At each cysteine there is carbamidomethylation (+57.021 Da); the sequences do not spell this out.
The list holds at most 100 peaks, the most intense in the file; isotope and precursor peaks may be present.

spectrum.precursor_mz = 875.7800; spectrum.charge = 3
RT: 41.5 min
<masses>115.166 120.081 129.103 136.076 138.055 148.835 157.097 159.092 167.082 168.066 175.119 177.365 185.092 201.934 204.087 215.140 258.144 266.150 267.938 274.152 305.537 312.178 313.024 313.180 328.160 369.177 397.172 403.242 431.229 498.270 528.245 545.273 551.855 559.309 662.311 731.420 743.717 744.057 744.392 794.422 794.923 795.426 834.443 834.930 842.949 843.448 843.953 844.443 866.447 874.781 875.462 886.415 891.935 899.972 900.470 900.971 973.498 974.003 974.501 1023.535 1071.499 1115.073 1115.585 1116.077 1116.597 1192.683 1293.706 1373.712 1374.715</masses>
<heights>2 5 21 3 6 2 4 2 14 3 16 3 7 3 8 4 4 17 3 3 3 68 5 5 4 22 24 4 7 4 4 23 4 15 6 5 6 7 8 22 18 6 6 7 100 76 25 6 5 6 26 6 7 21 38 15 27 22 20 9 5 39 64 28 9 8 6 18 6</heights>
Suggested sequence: [Gln->pyro-Glu]-QEGVPSVFNPPPSRPLQVNTADHR
Confidence: probable
Mods: cyclisation to pyroglutamate on the N-terminus
Calculated monoisotopic mass: 2624.3095 Da
Share of listed intensity explained: 65%
Protein: FAS-associated factor 2 (FAF2, Q96CS3)
Protein's organism: Homo sapiens
Neutral mass: 2624.318 Da
Stretches of unproven order: Q1-V4, P5-V7, P11-D22
Peak labels: 120.081: imm. F, 129.103: GV-CO internal, 157.097: GV internal, 167.082: PS-H2O internal, 175.119: y1+, 185.092: PS internal, 312.178: y2+, 313.180: y2+ 13C, 369.177: a4+, 397.172: b4+, 431.229: PSVF internal, 545.273: PSVFN internal, 662.311: b7-H2O+, 794.422: y14++, 794.923: y14++ 13C, 795.426: y14++ 13C2, 834.930: b16-NH3++, 842.949: y15++, 843.448: y15++ 13C, 843.953: y15++ 13C2, 899.972: y16++, 900.470: y16++ 13C, 900.971: y16++ 13C2, 973.498: y17++, 974.003: y17++ 13C, 974.501: y17++ 13C2, 1115.073: y20++

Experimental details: The sample was taken from Homo sapiens. Precursor fragmentation: HCD.